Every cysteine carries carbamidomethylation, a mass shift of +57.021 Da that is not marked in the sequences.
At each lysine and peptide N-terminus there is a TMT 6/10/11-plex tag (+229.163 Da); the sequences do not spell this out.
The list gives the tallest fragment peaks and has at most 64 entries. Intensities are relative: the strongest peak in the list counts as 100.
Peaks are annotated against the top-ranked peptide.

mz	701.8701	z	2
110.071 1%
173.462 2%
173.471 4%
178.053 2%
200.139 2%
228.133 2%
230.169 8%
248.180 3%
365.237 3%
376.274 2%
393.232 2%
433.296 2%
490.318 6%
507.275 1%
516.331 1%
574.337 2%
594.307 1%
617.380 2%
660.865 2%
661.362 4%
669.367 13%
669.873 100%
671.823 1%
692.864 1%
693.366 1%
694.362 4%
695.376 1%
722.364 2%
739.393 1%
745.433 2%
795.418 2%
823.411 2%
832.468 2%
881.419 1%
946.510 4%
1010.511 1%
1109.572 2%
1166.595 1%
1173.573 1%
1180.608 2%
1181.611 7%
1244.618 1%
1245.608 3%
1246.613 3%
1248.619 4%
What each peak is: y1 +K 376.274 | y2 +G 433.296 | y8 1010.511 | b1 +Y 393.232 | b2 +N 507.275 | b3 +S 594.307 | b5 +GA 722.364 | b6 +T 823.411 | y3-CH4SO 516.331 | y4-CH4SO 617.380 | y6-CH4SO 745.433 | y7-CH4SO 832.468 | y8-CH4SO 946.510 | a1 365.237 | a6 795.418 | parent-CH4SO++ 669.873 | parent-H2O++ 692.864 | whole tag 230.169 | parent-H2O++ 13C 693.366
Sequences that fit:
* YNSGATM(+15.99)GK (0.90)
Intensity explained: 65%
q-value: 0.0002
Protein's organism: Chaetomium thermophilum
Order taken from the database: G4-A5

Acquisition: Species sampled: Thermochaetoides thermophila. The sample: strain: CGMCC 3.17990; material: mycelium; medium: CCM medium; time: 3 days growth; temperature: 30, 50 and 55 °C mixed in one TMT set; fraction: 10. The peptides come from proteins digested with trypsin. Instrument = Q Exactive Plus; fragmentation = HCD.